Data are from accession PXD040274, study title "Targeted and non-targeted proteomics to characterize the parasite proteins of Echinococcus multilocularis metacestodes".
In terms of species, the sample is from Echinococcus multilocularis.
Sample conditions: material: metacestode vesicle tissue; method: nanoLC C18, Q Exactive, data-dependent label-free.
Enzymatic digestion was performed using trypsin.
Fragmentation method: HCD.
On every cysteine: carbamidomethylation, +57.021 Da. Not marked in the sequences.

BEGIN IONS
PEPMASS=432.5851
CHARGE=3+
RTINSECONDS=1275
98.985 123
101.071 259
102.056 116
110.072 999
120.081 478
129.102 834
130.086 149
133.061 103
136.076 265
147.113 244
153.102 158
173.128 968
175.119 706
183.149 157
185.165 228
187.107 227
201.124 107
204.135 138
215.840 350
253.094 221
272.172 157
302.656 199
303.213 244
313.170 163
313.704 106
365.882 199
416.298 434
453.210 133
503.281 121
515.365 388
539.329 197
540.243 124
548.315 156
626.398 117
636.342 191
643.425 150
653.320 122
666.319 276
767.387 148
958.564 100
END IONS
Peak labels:
mz,ion
175.119,y1 +R
303.213,y2 +K
416.298,y3 +I
515.365,y4 +V
643.425,y5 +Q
958.564,y8 +DSL
548.315,y9++ +H
365.882,y9+++
201.124,b2 +SL
453.210,b4 +HD
540.243,b5 +S
653.320,b6 +L
626.398,y5-NH3
313.704,y5-NH3++
173.128,a2
253.094,int HD
101.071,imm(Q)
110.072,imm(H)
Assignment: SLHDSLQVIKR, probability 99%
Mods: none
Elemental formula: C56H98N18O17
Share of listed intensity explained: 52%
Bond coverage: 9 of 10
Organism: Echinococcus multilocularis
Precursor neutral mass: 1294.733 Da
Order not fixed by the main ion series: S1-L2